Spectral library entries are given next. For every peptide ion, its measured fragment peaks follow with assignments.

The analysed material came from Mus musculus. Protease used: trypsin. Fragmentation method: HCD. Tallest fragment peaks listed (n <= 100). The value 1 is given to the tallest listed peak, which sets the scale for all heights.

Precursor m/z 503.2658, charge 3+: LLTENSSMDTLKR
123.953 <0.107> 129.102 <0.199> 132.067 <0.126> 132.079 <0.113> 132.279 <0.105> 150.911 <0.158> 150.924 <0.113> 173.432 <0.624> 173.451 <0.279> 175.119 <0.349>[y1]
199.181 <0.946>[a2] 199.808 <0.140> 201.963 <0.153> 203.102 <0.468>[int. TE-CO] 227.176 <0.231>[b2] 231.097 <0.427>[int. TE] 281.051 <0.148> 299.060 <0.177> 416.300 <0.164>[y3] 517.346 <0.447>[y4]
526.265 <0.347>[y9++] 581.778 <0.209>[y10-H2O++] 632.373 <0.730>[y5] 641.811 <0.268> 763.417 <0.618>[y6] 850.440 <0.832>[y7] 937.473 <0.716>[y8] 1035.495 <0.300> 1051.512 <1.000>[y9] 1135.720 <0.150>
Assignment confidence: 99%